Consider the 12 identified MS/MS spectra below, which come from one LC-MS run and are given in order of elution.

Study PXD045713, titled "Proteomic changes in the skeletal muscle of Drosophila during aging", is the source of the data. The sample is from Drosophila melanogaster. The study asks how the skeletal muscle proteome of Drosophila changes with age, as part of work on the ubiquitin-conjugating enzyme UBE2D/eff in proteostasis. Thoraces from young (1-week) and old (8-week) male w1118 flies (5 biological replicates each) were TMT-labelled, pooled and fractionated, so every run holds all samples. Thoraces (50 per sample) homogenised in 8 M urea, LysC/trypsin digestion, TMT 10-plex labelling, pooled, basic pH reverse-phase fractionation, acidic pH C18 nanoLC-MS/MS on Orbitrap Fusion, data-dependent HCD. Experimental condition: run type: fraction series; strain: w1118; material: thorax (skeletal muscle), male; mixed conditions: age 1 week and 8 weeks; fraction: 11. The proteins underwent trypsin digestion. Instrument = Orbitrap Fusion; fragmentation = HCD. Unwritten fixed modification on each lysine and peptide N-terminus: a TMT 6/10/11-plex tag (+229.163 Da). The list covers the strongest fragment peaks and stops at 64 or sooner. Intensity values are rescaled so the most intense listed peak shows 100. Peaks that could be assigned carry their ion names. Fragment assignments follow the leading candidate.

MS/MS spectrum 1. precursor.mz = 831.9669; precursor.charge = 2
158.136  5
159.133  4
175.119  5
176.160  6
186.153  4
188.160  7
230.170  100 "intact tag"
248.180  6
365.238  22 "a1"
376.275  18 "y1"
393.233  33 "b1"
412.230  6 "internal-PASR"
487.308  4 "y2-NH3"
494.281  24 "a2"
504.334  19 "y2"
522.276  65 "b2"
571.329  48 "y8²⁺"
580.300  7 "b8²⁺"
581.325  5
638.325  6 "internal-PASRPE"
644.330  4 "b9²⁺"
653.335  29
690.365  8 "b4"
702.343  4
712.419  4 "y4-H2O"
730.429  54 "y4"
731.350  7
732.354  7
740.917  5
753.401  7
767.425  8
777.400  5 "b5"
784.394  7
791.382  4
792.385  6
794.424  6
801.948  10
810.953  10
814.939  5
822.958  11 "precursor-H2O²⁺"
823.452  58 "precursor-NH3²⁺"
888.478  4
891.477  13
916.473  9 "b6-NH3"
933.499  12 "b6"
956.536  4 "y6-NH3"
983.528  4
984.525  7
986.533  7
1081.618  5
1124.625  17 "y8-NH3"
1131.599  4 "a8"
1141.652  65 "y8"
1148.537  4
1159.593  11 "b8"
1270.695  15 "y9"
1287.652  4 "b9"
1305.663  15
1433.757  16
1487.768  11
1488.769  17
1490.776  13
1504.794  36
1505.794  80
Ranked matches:
1. YEPASRPEQK - 0.99
Modifications: only the fixed ones; Measured neutral mass: 1661.919 Da

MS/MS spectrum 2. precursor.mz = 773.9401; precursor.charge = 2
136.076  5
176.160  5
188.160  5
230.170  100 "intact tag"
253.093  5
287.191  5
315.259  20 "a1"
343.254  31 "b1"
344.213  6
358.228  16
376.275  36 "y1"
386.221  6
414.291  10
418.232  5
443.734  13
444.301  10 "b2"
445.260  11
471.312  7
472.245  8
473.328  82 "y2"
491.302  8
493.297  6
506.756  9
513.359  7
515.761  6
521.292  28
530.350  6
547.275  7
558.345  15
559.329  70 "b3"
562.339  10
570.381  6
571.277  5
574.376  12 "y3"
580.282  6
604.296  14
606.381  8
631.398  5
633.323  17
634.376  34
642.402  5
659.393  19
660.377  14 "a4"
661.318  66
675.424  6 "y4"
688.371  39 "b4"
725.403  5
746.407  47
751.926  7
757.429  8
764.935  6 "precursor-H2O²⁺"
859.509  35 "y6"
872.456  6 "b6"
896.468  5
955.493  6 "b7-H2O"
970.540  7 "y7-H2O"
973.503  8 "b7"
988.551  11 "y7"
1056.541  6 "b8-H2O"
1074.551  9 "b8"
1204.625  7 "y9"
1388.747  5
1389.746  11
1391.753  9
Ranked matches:
1. LTDEPSTTPK - 0.99
Modifications: only the fixed ones; Measured neutral mass: 1545.866 Da

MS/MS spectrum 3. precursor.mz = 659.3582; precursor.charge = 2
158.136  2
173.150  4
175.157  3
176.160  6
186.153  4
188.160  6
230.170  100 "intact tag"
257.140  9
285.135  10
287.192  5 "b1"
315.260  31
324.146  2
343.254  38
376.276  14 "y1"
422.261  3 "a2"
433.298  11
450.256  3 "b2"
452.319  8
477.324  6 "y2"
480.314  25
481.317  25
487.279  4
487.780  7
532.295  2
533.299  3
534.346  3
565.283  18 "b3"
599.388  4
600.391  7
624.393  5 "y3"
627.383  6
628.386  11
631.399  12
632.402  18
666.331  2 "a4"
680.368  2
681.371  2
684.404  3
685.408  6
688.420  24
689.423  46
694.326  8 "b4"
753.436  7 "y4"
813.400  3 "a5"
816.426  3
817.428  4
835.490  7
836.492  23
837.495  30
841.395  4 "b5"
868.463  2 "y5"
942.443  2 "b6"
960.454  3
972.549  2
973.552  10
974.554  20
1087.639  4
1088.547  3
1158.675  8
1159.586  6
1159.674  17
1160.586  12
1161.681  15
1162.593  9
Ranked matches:
1. GYDEFTK - 0.90
Modifications: only the fixed ones; Measured neutral mass: 1316.702 Da
Another precursor seems to contribute: IHFGPTGK, 2+, precursor 657.90. Ions: 433.30 [y2] | 480.31 [b2] | 534.35 [y3] | 627.38 [b3] | 631.40 [y4] | 684.40 [b4] | 688.42 [y5] | 835.49 [y6] | 972.55 [y7]

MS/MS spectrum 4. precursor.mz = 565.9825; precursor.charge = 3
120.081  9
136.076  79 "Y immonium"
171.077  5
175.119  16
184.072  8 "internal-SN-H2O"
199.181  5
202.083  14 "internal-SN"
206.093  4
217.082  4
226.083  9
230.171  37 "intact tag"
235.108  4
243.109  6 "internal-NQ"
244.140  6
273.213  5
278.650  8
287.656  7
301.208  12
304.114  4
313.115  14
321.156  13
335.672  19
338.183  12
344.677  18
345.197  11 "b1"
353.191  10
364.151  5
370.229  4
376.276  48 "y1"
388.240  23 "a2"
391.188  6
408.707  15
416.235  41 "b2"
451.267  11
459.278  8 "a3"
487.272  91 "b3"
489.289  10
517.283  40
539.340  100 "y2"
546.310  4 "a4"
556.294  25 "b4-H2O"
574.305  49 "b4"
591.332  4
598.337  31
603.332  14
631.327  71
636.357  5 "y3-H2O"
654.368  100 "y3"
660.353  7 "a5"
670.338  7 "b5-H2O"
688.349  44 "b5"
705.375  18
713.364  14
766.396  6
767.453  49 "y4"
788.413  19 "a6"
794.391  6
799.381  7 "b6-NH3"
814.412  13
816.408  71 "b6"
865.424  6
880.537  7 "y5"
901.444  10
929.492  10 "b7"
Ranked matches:
1. DAASNQLIDYK - 0.99
Modifications: only the fixed ones; Measured neutral mass: 1694.926 Da

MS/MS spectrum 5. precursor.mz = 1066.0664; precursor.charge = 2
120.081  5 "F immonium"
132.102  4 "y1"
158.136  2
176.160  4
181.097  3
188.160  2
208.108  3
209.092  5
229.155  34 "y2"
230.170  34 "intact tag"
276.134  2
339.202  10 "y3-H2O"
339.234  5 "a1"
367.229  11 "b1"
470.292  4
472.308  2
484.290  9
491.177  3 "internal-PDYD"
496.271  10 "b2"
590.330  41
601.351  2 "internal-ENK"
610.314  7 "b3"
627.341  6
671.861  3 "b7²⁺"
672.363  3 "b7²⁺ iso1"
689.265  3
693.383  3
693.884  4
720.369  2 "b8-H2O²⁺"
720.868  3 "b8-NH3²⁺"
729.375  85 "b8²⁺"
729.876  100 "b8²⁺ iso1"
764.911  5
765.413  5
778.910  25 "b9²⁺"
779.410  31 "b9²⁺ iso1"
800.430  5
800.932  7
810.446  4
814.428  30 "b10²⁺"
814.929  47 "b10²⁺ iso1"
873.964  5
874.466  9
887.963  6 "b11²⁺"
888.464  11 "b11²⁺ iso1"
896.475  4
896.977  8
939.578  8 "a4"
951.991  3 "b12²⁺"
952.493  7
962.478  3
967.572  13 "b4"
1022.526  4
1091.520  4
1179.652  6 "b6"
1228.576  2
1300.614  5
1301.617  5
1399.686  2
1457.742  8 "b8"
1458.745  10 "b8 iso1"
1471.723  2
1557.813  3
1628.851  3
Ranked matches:
1. HENKPDYDVAFQPL - 0.99
Modifications: only the fixed ones; Measured neutral mass: 2130.118 Da

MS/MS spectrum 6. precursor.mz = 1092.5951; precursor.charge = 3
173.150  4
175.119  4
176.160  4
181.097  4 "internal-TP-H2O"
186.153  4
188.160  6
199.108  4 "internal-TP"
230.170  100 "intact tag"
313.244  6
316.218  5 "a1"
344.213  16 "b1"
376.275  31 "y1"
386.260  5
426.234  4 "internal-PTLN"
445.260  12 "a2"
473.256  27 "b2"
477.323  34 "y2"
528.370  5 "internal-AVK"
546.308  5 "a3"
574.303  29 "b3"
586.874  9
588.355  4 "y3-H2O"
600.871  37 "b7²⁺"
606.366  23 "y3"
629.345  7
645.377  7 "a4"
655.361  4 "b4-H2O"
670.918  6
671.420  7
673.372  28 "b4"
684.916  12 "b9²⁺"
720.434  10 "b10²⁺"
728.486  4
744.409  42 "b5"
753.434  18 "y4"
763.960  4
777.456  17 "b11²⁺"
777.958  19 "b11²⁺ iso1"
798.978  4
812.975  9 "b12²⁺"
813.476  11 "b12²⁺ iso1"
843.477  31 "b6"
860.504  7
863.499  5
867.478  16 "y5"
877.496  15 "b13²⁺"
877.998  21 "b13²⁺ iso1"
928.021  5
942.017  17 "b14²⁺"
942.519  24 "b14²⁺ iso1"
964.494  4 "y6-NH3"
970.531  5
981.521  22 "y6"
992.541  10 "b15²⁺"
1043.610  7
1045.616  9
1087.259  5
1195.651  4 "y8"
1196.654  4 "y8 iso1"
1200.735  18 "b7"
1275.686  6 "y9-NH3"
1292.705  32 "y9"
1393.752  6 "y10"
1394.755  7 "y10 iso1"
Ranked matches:
1. NETVAVKPAANAEETPTLNNFETK - 0.99
Modifications: only the fixed ones; Measured neutral mass: 3274.763 Da

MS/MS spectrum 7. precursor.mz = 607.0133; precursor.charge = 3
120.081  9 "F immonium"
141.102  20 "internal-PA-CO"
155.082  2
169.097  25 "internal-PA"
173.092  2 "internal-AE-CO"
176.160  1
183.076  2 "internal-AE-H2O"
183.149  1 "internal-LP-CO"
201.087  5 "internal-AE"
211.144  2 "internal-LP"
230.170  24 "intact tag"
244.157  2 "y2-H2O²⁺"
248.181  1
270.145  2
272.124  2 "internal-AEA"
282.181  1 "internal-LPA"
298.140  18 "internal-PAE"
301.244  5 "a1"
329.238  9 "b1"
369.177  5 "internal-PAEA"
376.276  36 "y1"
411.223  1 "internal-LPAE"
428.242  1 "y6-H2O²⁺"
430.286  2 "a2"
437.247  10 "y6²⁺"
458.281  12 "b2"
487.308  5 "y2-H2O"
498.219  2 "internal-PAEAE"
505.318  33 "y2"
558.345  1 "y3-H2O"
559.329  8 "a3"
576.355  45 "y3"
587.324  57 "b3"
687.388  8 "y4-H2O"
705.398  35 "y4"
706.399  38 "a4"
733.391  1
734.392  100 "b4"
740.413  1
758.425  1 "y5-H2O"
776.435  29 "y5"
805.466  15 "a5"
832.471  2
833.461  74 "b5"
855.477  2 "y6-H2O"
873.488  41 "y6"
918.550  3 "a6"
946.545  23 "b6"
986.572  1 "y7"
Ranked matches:
1. VEEFVLPAEAEK - 0.99
Modifications: only the fixed ones; Measured neutral mass: 1818.018 Da

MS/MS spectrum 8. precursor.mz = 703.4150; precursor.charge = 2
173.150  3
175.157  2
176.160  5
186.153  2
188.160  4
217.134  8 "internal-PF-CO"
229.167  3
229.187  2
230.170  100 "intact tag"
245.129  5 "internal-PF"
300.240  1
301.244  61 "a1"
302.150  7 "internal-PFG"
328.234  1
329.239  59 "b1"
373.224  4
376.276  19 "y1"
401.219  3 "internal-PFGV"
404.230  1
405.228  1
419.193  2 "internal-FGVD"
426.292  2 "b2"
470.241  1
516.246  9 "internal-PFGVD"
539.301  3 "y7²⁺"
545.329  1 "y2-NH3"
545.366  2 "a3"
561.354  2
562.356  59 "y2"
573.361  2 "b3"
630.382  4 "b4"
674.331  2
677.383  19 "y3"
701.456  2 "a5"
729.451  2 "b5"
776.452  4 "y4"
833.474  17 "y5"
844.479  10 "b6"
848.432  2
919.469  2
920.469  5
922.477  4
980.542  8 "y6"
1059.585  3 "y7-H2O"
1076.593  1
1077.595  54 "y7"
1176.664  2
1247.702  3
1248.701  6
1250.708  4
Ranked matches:
1. VPFGVDWK - 0.99
Modifications: only the fixed ones; Measured neutral mass: 1404.815 Da

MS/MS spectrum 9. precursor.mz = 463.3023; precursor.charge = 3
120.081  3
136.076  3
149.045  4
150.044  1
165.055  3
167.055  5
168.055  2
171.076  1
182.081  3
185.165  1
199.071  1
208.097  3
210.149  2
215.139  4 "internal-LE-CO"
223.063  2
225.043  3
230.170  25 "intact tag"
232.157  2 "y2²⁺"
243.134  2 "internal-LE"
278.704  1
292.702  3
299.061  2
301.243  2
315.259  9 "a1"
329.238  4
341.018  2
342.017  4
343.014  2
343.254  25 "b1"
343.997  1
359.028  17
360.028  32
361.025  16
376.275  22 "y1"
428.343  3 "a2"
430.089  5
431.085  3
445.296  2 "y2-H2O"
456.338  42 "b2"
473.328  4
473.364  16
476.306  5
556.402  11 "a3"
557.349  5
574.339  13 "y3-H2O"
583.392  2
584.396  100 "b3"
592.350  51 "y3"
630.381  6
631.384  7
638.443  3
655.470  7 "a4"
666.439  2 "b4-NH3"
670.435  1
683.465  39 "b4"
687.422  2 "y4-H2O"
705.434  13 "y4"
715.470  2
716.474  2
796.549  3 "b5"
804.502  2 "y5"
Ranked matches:
1. ILQVLESK - 0.99
Modifications: only the fixed ones; Measured neutral mass: 1386.885 Da

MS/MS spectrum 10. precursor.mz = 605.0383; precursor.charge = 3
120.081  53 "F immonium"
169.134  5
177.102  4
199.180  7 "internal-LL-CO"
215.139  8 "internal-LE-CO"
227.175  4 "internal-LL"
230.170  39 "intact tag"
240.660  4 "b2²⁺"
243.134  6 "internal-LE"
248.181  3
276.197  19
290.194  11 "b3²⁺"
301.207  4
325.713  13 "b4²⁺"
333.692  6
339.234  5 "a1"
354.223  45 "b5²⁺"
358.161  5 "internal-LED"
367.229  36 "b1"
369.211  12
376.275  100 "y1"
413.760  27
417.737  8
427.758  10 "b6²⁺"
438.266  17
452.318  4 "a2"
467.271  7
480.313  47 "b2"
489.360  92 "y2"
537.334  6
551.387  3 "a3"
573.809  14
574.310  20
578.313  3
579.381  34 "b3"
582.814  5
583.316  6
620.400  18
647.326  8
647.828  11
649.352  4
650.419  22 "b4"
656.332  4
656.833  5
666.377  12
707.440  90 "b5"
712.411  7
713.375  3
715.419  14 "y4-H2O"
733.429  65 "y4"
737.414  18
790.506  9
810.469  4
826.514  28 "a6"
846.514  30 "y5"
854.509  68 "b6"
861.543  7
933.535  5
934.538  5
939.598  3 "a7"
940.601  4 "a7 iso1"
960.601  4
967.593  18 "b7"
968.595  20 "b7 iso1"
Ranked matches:
1. HLVAGFLLEDLK - 0.99
Modifications: only the fixed ones; Measured neutral mass: 1812.093 Da

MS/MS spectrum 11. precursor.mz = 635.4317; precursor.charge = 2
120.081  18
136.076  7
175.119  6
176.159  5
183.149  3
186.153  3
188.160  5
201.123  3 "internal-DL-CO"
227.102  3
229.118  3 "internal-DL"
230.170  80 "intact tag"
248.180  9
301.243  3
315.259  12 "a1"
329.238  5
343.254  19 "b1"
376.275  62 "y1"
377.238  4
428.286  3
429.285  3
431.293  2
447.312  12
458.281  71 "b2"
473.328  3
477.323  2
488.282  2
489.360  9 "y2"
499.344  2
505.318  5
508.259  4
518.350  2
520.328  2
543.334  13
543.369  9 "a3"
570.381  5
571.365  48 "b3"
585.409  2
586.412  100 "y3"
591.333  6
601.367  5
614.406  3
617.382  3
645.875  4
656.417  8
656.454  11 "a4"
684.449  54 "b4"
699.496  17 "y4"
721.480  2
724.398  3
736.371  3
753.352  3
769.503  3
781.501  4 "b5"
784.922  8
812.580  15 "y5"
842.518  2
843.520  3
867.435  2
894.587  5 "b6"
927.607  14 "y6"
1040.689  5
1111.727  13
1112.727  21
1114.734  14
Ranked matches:
1. LDLLPIK - 0.99
Modifications: only the fixed ones; Measured neutral mass: 1268.849 Da

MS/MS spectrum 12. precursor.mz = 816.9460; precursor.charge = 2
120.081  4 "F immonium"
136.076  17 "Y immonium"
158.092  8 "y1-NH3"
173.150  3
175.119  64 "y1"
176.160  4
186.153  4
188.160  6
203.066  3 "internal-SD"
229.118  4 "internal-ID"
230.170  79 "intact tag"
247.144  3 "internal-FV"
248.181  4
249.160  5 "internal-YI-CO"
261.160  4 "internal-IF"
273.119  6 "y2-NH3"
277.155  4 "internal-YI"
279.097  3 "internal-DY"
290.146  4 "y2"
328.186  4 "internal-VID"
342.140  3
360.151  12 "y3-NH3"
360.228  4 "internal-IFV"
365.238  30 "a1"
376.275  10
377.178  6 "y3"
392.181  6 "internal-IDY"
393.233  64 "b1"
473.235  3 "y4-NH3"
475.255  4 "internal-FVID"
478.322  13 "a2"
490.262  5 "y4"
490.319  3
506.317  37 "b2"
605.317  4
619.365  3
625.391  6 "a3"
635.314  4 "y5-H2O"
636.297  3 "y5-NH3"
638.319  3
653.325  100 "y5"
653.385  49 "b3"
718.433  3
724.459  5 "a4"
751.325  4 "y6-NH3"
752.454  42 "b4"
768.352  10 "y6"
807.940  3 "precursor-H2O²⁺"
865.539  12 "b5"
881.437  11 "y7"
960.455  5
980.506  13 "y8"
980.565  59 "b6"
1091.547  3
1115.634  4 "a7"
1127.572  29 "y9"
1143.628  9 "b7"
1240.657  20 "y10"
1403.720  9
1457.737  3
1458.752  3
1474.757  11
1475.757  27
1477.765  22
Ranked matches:
1. YIFVIDYISDR - 0.99
Modifications: only the fixed ones; Measured neutral mass: 1631.877 Da